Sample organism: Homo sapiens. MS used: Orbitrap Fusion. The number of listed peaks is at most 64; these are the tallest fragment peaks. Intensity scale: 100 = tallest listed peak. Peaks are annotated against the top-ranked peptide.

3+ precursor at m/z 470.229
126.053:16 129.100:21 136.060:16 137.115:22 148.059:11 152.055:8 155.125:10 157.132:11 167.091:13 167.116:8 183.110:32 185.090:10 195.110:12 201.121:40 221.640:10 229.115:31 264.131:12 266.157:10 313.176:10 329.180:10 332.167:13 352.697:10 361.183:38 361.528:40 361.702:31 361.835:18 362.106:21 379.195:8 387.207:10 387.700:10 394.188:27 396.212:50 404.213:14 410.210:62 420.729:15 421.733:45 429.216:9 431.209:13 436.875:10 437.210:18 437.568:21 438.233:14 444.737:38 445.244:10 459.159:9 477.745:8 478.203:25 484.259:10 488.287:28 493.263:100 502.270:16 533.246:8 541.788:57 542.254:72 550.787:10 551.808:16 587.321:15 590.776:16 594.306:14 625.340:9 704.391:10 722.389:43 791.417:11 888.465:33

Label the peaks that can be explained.
y4 = 488.287, y5 = 625.340, y5++ = 313.176, y6 = 722.389, y6++ = 361.702, y9++ = 542.254, y9+++ = 361.835, y10++ = 590.776, y10+++ = 394.188, b2 = 229.115, y1-H2O = 129.100, y7-H3PO4 = 791.417, y7-H3PO4++ = 396.212, y8-H3PO4 = 888.465, y8-H3PO4++ = 444.737, y9-H3PO4++ = 493.263, y9-H2O++ = 533.246, y10-H3PO4++ = 541.788, a2 = 201.121, p-H3PO4+++ = 437.568, PP-CO internal = 167.116, PP internal = 195.110, PPS(ph) internal = 362.106, PPPS(ph) internal = 459.159, y8-H3PO4++ isotope = 445.244

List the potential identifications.
  LDPPPS(ph)PHANRK | 99%